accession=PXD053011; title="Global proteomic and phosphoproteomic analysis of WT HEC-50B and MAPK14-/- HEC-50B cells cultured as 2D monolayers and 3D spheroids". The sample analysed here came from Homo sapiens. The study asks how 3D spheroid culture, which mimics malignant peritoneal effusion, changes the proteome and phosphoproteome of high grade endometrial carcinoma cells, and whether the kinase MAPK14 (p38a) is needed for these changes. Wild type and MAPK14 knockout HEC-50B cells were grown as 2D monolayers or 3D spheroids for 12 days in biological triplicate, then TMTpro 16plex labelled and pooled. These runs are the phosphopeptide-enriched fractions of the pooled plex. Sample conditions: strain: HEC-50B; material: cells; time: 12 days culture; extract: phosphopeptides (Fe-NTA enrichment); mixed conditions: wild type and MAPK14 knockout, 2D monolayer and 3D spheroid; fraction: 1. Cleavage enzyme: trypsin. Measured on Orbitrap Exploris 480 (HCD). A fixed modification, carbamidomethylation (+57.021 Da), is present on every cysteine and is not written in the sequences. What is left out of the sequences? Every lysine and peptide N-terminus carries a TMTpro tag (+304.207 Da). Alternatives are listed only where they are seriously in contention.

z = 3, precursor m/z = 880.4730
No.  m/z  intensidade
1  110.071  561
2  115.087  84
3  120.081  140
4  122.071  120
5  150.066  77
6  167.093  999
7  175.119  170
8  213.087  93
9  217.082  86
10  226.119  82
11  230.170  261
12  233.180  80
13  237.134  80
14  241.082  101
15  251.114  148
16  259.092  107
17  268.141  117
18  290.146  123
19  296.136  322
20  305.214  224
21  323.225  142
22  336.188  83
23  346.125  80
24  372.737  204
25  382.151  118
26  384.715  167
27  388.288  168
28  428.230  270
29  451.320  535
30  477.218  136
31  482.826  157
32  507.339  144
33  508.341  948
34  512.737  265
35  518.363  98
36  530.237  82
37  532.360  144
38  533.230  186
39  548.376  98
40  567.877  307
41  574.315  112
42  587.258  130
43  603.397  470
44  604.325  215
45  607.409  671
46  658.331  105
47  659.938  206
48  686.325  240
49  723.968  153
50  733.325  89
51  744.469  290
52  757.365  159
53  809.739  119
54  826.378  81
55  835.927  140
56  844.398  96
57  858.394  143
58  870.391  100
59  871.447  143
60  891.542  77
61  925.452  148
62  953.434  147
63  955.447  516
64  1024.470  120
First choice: KVQVAALQAS(ph)PPLDQDDR (prob. 99%)
Molecular formula: C99[13C]14H190N27[15N]4O38P | Error: -0.2 ppm | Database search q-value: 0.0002 | Protein match: Tight junction protein 2 (TJP2, Q9UDY2) | Position in protein: 121-138 | Species: Homo sapiens | Measured neutral mass: 2638.397 Da | Residues whose order the peaks leave open: K1-Q3, A9-S10, P12-D14, Q15-D16
Interpreted peaks:
* 175.12 = y(1)
* 290.15 = y(2)
* 533.23 = y(4)
* 858.39 = y(7)
* 955.45 = y(8)
* 482.83 = b(3)^2
* 532.36 = b(4)^2
* 567.88 = b(5)^2
* 603.40 = b(6)^2
* 659.94 = b(7)^2
* 723.97 = b(8)^2
* 1024.47 = y(9)-H3PO4
* 512.74 = y(9)-H3PO4^2
* 305.21 = cleaved tag